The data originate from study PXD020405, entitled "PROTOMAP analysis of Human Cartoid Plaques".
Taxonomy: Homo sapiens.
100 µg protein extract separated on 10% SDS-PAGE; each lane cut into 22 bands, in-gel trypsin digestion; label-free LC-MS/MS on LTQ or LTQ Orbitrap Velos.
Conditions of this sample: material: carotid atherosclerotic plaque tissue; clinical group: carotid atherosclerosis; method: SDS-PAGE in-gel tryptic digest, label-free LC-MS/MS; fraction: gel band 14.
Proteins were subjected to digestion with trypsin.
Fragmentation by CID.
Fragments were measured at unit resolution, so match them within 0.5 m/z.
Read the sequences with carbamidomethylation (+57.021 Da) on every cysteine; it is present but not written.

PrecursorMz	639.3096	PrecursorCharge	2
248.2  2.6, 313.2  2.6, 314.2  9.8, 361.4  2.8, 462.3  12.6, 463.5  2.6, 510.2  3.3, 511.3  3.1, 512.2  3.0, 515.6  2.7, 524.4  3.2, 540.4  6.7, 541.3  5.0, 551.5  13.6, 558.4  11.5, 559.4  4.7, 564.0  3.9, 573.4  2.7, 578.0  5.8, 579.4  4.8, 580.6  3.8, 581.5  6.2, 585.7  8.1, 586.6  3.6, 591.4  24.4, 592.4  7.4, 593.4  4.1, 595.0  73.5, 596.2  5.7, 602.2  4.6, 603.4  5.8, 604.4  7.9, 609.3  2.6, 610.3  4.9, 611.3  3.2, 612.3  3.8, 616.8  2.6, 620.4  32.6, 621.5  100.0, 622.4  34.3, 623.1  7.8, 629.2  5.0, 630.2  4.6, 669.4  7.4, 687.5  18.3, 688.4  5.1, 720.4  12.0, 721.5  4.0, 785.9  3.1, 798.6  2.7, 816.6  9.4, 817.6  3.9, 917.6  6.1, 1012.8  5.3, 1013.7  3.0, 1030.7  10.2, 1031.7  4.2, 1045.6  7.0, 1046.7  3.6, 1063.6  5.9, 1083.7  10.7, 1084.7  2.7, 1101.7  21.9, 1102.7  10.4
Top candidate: TIDDLEETLASA (confidence 99%)
PTMs: none; Formula: C53H88N12O24; Monoisotopic mass: 1276.6034 Da; Mass error: +0.9 ppm; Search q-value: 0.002; Neutral mass: 1276.605 Da; Order not shown by the fragments: T1-I2, D3-L5, S11-A12
Fragment assignments:
ion	m/z
y3	248.2
y4	361.4
y5	462.3
y5 13C	463.5
b5-H2O	540.4
b5	558.4
b5 13C	559.4
y6-H2O	573.4
y6	591.4
y6 13C	592.4
b6-H2O	669.4
b6	687.5
b6 13C	688.4
y7	720.4
y7 13C	721.5
b7	816.6
b7 13C	817.6
b8	917.6
b9	1030.7
b9 13C	1031.7
y10-H2O	1045.6
y10-H2O 13C	1046.7
y10	1063.6
b10-H2O	1083.7
b10-H2O 13C	1084.7
b10	1101.7
b10 13C	1102.7